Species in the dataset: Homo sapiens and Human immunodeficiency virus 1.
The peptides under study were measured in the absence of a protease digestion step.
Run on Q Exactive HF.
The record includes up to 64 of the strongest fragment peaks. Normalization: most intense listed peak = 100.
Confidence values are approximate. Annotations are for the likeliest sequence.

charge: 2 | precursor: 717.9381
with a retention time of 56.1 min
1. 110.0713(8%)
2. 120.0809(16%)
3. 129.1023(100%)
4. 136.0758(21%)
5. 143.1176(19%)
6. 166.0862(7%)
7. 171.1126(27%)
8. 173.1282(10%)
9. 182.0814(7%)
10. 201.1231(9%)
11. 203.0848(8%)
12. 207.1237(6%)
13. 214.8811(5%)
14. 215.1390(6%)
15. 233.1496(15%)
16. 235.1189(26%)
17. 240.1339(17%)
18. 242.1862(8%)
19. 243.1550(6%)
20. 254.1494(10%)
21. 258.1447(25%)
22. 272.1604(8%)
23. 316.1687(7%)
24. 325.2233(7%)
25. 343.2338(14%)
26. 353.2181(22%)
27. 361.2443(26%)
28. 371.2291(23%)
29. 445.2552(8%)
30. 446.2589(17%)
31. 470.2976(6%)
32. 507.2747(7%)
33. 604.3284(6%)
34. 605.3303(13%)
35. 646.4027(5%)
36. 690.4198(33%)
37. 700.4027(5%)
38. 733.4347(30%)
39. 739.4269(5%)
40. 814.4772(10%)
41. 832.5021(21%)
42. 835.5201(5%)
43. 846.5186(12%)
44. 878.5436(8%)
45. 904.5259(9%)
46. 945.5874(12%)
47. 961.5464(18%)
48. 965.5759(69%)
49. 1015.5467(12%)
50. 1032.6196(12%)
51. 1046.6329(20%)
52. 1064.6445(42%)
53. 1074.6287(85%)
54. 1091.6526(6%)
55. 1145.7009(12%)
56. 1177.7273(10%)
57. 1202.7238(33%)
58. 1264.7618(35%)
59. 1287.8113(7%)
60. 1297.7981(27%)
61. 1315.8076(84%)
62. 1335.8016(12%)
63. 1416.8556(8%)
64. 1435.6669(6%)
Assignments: 233.1496 [y2+ +LT]; 361.2443 [y3+ +K]; 878.5436 [y7+]; 965.5759 [y8+ +S]; 1064.6445 [y9+ +V]; 1177.7273 [y10+ +L]; 1264.7618 [y11+ +S]; 1335.8016 [y12+ +A]; 171.1126 [b2+ +VA]; 258.1447 [b3+ +S]; 371.2291 [b4+ +L]; 470.2976 [b5+ +V]; 814.4772 [b8+ +STR]; 961.5464 [b9+ +F]; 1074.6287 [b10+ +I]; 1202.7238 [b11+ +K]; 1315.8076 [b12+ +L]; 215.1390 [y2-H2O+]; 343.2338 [y3-H2O+]; 1046.6329 [y9-H2O+]; 240.1339 [b3-H2O+]; 353.2181 [b4-H2O+]; 1297.7981 [b12-H2O+]; 143.1176 [a2+]; 1287.8113 [a12+]; 173.1282 [int SL-CO]; 201.1231 [int SL]; 242.1862 [int IK]; 254.1494 [int ASL-H2O]; 272.1604 [int ASL]; 120.0809 [imm. F]
Possible peptides: {"VASLVSTRFIKLT": "near certain, 99%"}
Matched intensity: 61%
Bonds covered: 11 of 12
Source protein: Neogenin (NEO1, Q92859)
Protein's organism: Homo sapiens
Residues whose order the peaks leave open: T7-R8